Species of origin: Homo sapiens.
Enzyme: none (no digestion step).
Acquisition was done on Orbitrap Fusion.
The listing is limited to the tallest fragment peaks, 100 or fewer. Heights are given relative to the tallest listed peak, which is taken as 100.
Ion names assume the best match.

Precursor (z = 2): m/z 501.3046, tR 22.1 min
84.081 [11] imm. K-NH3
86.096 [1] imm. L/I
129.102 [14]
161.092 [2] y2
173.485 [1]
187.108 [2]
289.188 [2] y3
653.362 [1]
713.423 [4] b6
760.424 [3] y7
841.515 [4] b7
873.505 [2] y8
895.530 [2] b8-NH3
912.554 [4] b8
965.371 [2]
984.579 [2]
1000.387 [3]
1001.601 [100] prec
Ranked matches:
  KLKDEVKAA | 0.90
Elemental formula: C44H80N12O14
Calculated monoisotopic mass: 1000.5917 Da
Error: +2.9 ppm
Intensity explained: 84%
Bonds covered: 5 of 8
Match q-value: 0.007
Measured neutral mass: 1000.595 Da
Order not shown by the fragments: K3-V6